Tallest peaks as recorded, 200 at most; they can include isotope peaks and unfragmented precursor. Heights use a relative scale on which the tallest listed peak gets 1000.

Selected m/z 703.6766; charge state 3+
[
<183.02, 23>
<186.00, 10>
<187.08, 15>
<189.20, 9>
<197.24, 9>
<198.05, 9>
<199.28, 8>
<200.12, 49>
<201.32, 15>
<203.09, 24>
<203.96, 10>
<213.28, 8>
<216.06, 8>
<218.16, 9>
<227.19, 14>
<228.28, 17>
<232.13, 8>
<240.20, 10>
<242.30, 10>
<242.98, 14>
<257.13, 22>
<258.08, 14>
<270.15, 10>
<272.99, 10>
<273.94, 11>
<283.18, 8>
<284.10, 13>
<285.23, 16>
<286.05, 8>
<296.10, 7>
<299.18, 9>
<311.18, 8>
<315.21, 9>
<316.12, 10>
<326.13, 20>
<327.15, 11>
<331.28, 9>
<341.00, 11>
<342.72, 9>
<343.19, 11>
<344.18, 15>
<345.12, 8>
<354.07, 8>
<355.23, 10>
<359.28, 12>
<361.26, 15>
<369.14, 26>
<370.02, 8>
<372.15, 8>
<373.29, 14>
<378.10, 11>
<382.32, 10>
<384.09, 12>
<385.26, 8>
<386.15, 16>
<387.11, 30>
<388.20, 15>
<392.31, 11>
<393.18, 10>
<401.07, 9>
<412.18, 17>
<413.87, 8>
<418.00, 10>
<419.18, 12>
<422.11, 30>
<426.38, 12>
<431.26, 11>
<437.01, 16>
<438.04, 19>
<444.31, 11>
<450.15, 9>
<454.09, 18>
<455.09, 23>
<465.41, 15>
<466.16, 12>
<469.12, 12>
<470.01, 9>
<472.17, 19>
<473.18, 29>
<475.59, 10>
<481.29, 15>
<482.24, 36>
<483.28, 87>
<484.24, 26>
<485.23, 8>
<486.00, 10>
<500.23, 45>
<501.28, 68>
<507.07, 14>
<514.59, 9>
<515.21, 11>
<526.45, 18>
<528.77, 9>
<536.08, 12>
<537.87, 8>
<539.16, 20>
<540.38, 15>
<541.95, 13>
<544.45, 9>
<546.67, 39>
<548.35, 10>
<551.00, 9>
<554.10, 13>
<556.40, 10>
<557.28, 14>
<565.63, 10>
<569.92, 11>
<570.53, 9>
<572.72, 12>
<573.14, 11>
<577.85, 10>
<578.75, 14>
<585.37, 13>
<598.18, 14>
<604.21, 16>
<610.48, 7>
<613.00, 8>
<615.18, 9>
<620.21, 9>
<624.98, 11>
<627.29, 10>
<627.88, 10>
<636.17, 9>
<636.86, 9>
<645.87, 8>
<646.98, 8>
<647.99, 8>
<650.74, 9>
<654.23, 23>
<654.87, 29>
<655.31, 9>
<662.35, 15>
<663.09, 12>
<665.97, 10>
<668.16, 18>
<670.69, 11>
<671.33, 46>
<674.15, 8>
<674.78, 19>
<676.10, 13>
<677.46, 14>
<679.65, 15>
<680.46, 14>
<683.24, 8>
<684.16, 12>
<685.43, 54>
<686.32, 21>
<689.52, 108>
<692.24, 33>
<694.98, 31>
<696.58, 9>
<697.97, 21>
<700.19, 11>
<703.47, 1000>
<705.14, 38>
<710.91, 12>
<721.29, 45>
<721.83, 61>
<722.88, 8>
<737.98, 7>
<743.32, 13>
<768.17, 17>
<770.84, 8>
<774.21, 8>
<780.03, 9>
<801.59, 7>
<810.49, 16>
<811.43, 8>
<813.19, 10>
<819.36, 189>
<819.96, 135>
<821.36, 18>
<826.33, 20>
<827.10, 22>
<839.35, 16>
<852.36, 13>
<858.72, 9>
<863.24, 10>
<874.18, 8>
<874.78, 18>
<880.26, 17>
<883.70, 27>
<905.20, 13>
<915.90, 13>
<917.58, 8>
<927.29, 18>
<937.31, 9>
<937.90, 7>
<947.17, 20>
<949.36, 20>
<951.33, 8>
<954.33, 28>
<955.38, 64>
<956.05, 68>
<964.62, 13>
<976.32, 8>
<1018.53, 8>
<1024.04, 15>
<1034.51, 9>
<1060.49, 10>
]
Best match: AQGSQPVTSVAEQHPAVC[Carbamidomethyl]SR
Assignment confidence: very high
Molecular formula: C86H141N29O31S
Calculated monoisotopic mass: 2108.0069 Da
Precursor mass error: +0.5 ppm
Explained intensity: 16%
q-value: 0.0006
Protein match: Histone-lysine N-methyltransferase 2D (Kmt2d, Q6PDK2)
Residues: 352-371
Organism: Mus musculus
Measured neutral mass: 2108.008 Da
Matched peaks:
- b2-NH3, 183.02
- b2, 200.12
- b3, 257.13
- b4-H2O, 326.13
- b4, 344.18
- y3, 422.11
- b5-H2O, 454.09
- b5-NH3, 455.09
- b5, 472.17
- b7, 668.16
- y6, 689.52
- p-H2O^3+, 697.97
- y13^2+, 721.83
- y15^2+, 819.36
- y7, 826.33
- b9-NH3, 839.35
- y16^2+, 883.70
- y8, 954.33

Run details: Material from Mus musculus was analysed. Experimental condition: material: oncogene-expressing (E1A, HRas G12V) mouse embryonic fibroblasts; genotype: Rnf144b knockdown (shRNA); medium: DMEM with 10% FBS. Proteolysis: trypsin. MS/MS on Orbitrap Eclipse, fragmentation by HCD. Fragment masses are of low resolution, good to about 0.5 m/z.